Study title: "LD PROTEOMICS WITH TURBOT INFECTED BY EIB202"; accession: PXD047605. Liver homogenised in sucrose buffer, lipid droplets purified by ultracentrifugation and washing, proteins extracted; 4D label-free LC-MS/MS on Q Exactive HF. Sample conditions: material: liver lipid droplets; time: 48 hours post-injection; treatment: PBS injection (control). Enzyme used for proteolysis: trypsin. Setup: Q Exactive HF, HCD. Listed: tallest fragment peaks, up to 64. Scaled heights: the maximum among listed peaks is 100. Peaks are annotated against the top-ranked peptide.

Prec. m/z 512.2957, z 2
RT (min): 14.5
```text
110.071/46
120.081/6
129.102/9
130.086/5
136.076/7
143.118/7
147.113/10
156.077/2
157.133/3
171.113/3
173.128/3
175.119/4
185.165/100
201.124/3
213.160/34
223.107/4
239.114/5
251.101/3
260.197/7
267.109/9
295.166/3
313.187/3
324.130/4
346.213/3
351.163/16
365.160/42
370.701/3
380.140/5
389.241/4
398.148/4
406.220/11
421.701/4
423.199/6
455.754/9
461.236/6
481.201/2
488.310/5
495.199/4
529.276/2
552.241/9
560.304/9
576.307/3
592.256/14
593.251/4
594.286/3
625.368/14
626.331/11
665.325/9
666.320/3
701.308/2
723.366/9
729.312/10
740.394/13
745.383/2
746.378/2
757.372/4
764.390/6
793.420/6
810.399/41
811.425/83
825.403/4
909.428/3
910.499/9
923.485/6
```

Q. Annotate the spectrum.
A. imm H at 110.07, y1-H2O at 129.10, y1-NH3 at 130.09, internal VA-CO at 143.12, y1 at 147.11, internal VA at 171.11, a2 at 185.17, b2 at 213.16, y2 at 260.20, y5²⁺ at 313.19, internal AN(+0.98)H at 324.13, y6²⁺ at 370.70, y3 at 389.24, y7²⁺ at 406.22, internal VAN(+0.98)H at 423.20, y8²⁺ at 455.75, internal N(+0.98)HVE at 481.20, y4 at 488.31, y5 at 625.37, y6-NH3 at 723.37, y6 at 740.39, b7-H2O at 746.38, b7 at 764.39, y7-H2O at 793.42, y7 at 811.43, y8 at 910.50

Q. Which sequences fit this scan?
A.
  LVAN(+0.98)HVELK (confident)

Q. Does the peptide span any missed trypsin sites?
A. No, none.